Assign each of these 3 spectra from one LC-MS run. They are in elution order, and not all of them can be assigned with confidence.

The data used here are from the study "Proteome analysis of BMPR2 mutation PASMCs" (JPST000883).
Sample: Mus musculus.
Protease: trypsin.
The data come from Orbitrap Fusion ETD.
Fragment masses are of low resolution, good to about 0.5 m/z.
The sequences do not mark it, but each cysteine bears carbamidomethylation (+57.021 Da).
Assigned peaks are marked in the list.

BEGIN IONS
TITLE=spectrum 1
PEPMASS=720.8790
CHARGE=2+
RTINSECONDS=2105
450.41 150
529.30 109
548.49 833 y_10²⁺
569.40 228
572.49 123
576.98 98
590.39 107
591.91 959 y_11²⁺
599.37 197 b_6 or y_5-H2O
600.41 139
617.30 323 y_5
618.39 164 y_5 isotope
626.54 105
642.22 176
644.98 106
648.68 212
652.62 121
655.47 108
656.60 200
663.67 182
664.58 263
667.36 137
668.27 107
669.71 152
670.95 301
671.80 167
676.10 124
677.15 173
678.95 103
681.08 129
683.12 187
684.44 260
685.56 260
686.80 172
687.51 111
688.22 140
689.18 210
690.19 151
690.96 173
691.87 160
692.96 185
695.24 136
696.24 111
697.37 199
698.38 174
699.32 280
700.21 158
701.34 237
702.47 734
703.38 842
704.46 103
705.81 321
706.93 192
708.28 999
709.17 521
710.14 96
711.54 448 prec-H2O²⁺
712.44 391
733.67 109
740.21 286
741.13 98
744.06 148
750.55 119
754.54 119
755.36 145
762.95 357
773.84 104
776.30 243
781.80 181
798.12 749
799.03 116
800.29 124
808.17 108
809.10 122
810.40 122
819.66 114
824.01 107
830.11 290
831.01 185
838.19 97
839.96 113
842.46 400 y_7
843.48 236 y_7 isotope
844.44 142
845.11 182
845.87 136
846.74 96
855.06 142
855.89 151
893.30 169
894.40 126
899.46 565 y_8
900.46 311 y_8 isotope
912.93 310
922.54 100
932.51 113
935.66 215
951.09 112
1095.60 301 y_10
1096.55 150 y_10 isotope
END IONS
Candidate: (ac)-SESPVGPKPTMLR (55%)

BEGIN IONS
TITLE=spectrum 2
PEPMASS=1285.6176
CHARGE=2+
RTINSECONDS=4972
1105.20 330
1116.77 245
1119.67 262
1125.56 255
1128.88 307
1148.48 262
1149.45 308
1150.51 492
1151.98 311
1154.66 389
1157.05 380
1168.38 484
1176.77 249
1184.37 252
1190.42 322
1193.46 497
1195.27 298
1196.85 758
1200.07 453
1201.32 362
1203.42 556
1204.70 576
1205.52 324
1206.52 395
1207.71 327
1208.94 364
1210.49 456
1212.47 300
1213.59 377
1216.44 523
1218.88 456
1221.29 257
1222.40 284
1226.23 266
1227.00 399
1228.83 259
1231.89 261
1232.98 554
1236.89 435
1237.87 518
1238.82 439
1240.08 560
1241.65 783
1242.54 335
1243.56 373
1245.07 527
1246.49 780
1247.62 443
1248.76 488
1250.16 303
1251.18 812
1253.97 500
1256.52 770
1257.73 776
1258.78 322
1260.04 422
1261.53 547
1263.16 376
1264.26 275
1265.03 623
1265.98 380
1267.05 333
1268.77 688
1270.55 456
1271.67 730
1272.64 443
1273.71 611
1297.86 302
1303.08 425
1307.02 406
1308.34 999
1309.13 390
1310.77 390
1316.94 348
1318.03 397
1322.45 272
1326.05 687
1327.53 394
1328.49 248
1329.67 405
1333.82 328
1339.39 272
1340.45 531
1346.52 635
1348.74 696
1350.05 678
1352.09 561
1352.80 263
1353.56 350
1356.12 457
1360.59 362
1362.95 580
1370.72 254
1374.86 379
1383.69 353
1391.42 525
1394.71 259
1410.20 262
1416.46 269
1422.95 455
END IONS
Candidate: unidentified

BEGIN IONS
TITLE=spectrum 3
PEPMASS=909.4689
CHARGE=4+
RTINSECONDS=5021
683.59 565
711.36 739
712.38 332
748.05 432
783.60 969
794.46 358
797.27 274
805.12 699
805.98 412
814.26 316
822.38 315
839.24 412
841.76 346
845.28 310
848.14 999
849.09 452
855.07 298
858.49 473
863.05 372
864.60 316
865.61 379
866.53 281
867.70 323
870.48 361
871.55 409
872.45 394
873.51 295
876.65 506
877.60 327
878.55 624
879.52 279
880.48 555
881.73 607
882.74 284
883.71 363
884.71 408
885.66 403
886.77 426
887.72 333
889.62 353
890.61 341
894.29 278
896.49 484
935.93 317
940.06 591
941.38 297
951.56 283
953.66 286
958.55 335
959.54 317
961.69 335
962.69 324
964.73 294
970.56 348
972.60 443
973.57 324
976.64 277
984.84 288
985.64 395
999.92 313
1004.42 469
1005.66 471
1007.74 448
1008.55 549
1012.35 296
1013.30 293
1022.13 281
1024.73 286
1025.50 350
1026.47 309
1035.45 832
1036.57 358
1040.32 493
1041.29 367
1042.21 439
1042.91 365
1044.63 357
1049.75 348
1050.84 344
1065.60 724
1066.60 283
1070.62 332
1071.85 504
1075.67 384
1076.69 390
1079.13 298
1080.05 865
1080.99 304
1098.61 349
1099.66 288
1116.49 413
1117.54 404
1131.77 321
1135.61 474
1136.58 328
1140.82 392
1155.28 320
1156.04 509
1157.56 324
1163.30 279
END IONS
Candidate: no reliable match